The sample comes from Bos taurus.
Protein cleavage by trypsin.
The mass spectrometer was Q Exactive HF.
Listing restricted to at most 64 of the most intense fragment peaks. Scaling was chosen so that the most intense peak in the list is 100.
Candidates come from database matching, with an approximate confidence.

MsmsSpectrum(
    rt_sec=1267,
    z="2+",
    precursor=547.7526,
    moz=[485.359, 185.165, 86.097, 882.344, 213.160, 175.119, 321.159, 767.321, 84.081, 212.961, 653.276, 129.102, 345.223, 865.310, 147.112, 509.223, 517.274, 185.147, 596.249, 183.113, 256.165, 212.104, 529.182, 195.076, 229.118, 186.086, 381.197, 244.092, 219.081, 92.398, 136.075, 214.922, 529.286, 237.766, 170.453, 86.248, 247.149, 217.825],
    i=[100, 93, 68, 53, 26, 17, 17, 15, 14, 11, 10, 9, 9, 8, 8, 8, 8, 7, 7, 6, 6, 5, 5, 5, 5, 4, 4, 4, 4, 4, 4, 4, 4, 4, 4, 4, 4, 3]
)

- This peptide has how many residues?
  Peptide length = 10 residues.

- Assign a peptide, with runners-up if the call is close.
  VIDNGSGMC(+71.04)K (very high, 99%)

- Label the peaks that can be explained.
  imm K-NH3 at 84.081 | imm L/I at 86.097 | y1-H2O at 129.102 | y1 at 147.112 | a2 at 185.165 | b2 at 213.160 | internal ID at 229.118 | y2 at 321.159 | y4 at 509.223 | y5 at 596.249 | y6 at 653.276 | y7 at 767.321 | y8-NH3 at 865.310 | y8 at 882.344